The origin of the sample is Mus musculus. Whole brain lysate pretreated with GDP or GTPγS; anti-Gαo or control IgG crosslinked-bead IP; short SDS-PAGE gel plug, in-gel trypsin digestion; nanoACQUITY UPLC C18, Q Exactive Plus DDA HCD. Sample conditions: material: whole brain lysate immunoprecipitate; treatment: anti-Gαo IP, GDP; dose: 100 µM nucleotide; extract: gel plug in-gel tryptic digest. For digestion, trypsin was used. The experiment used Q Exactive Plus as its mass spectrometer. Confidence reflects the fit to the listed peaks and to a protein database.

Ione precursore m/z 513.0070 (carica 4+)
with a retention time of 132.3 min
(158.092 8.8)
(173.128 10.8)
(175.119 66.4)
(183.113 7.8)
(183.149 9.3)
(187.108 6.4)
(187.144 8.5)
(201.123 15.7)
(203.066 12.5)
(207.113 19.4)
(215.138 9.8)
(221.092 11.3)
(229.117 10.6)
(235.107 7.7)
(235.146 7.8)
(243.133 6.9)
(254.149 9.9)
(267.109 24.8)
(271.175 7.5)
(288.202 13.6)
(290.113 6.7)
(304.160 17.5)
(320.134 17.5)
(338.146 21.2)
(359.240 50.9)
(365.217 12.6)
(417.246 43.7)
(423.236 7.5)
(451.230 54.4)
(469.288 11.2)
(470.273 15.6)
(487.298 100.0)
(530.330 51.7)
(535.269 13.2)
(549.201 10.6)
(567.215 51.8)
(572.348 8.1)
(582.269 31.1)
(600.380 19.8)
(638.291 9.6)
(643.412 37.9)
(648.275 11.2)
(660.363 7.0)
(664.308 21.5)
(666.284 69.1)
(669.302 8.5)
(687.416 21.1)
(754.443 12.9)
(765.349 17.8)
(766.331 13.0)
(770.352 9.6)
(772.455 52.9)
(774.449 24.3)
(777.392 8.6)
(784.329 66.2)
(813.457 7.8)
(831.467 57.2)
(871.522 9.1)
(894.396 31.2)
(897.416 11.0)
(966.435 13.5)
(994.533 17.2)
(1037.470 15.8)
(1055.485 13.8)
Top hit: HEALMSDLSAYGSSIQALR
How sure: confident
Next best: none found
Molecular formula: C87H141N25O30S | Intensity explained: 58% | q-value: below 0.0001 | Observed mass: 2047.999 Da | Residues the ladder does not order: H1-E2, S9-A10
Peak labels:
ion	m/z
y1	175.119
y2	288.202
y3	359.240
y4	487.298
y5	600.380
y6	687.416
y7	774.449
y8	831.467
y9	994.533
b2	267.109
b3	338.146
b4	451.230
b5	582.269
b6	669.302
b7	784.329
b8	897.416
b10	1055.485
b12++	638.291
y1-NH3	158.092
y2-NH3	271.175
y4-H2O	469.288
y4-NH3	470.273
y8-H2O	813.457
b3-H2O	320.134
b9-H2O	966.435
b10-H2O	1037.470
a4	423.236
internal LS-CO	173.128
internal LS-H2O	183.113
internal LS	201.123
internal SD	203.066
internal AY-CO	207.113
internal YG	221.092
internal DL	229.117
internal AY	235.107